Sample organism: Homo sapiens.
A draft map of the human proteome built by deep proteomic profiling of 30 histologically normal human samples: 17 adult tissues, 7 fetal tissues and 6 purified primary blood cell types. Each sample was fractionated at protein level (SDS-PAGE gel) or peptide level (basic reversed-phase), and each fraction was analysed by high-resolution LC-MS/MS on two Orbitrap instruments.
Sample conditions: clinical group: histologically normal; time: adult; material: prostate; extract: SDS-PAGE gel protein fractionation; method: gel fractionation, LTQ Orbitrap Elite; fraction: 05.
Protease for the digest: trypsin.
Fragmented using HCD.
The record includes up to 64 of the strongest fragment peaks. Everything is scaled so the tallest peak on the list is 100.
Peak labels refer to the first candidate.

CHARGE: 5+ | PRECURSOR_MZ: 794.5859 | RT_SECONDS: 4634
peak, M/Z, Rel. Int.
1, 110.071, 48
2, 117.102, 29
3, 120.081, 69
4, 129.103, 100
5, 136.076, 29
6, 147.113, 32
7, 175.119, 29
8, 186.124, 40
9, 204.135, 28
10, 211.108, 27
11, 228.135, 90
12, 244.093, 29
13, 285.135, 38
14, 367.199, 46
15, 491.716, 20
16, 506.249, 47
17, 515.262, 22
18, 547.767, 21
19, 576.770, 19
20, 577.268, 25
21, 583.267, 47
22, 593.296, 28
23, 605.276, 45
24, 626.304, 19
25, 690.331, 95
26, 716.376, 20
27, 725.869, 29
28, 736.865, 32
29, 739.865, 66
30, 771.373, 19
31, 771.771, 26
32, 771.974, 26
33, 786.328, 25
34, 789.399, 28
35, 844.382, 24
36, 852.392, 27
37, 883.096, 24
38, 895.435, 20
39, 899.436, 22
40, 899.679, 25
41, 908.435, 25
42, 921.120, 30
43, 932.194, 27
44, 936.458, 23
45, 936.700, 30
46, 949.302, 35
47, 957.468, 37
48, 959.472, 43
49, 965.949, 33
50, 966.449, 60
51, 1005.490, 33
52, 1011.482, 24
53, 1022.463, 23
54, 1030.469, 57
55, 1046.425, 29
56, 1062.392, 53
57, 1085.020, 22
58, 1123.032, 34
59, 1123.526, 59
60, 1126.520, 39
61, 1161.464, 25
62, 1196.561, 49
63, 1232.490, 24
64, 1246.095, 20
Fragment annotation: y(1) +K at 147.113, y(2) +G at 204.135, y(3) +Y at 367.199, y(5) +PE at 593.296, y(8) +DRF at 1011.482, y(8)++ at 506.249, y(9) +D at 1126.520, y(12)++ +AFK at 736.865, y(15)++ +LDD at 908.435, y(16)++ +D at 965.949, y(17)++ +E at 1030.469, y(19)++ +GK at 1123.032, y(20)++ +F at 1196.561, y(21)++ +V at 1246.095, y(23)+++ +GV at 883.096, b(2) +VQ at 228.135, b(7) at 844.382, b(8) +I at 957.468, b(9)++ +H at 547.767, b(10)++ +D at 605.276, b(12)++ +LG at 690.331, b(13)++ +V at 739.865, b(14)++ +V at 789.399, y(1)-H2O at 129.103, y(2)-H2O at 186.124, y(15)-H2O++ at 899.436, b(2)-NH3 at 211.108, FH internal at 285.135, KDDR internal at 515.262, H immonium at 110.071, F immonium at 120.081, Y immonium at 136.076, y(16)++ M+1 at 966.449, y(19)++ M+1 at 1123.526
Sequence: VQFHTC[Carbamidomethyl]AIHDLGVVFGKEDLDDAFKDDRFPEYGK
Match confidence: 0.99
PTMs: carbamidomethylation on C6; Formula: C179H262N46O55S; Monoisotopic mass: 3967.8839 Da; Protein match: Tensin-1 (TNS1, Q9HBL0); Protein's organism: Homo sapiens; Measured neutral mass: 3967.893 Da; Residues whose order the peaks leave open: V1-Q2, F3-A7, G16-K17, L20-D22, A23-K25, D27-F29, P30-E31